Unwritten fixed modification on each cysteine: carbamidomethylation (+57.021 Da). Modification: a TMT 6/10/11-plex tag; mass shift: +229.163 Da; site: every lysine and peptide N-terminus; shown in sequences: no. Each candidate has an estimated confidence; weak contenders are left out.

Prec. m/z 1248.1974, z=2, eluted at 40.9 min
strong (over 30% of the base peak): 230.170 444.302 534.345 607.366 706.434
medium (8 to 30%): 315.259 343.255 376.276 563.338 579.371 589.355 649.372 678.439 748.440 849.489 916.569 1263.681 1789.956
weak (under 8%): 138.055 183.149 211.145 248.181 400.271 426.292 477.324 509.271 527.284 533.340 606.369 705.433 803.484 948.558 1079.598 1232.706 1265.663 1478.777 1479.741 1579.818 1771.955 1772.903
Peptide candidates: {"ITYVPITGGTPSMVTVDGTK": "firm"}
Molecular formula: C106[13C]8H189N23[15N]2O34S; Calculated monoisotopic mass: 2494.3759 Da; Share of listed intensity explained: 93%; Protein's organism: Homo sapiens; Order taken from the database: G8-T10, P11-S12
Peak identities: 376.28 -> y1; 477.32 -> y2; 534.35 -> y3; 649.37 -> y4; 748.44 -> y5; 849.49 -> y6; 948.56 -> y7; 1079.60 -> y8; 1263.68 -> y10; 1478.78 -> y13; 1579.82 -> y14; 1789.96 -> y16; 343.26 -> b1; 444.30 -> b2; 607.37 -> b3; 706.43 -> b4; 803.48 -> b5; 916.57 -> b6; 1232.71 -> b10; 1771.96 -> y16-H2O; 426.29 -> b2-H2O; 589.36 -> b3-H2O; 315.26 -> a1; 579.37 -> a3; 678.44 -> a4; 183.15 -> int. PI-CO; 211.15 -> int. PI; 527.28 -> int. PITGGT; 230.17 -> tag ion

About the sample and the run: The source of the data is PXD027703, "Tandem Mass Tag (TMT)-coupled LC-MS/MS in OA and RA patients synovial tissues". The sample material stems from Homo sapiens. The sample: run type: fraction series; material: synovial tissue; mixed groups: rheumatoid arthritis pools and osteoarthritis pools; extract: high pH reversed-phase peptide fraction. Enzymatic digestion was performed using trypsin. MS/MS on Q Exactive, fragmentation by HCD.